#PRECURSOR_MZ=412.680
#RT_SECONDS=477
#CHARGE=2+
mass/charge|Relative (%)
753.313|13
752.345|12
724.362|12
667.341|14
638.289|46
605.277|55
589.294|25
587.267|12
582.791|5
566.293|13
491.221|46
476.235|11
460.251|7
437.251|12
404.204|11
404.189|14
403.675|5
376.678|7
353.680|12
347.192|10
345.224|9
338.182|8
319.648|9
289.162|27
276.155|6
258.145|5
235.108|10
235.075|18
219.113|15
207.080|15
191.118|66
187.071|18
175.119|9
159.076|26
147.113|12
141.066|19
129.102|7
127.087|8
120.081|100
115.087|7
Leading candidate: ADFSDNR, 99%
PTMs: none
Calculated mass: 823.3460 Da
Explained intensity: 44%
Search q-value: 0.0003
From protein: Beta-glucuronidase (GUSB, P08236)
Protein positions: 49-55
Species: Homo sapiens
Residues whose order the peaks leave open: none
Peak assignments: immonium F 120.08 | a_2 159.08 | y_1 175.12 | b_2 187.07 | internal FS 235.11 | y_2 289.16 | y_5++ 319.65 | precursor-H2O++ 403.68 | y_3 404.19 | y_4 491.22 | y_5 638.29 | y_6 753.31

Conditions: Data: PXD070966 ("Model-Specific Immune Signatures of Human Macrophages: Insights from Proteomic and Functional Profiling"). The sample was prepared from Homo sapiens. Recorded for this sample: material: PBMC-derived macrophages; treatment: IFN-gamma; dose: 10 ng/mL; time: 48 h; medium: RPMI-1640 with 5% human serum and M-CSF. The proteins underwent trypsin digestion. Data were collected with HCD fragmentation on Orbitrap Exploris 480.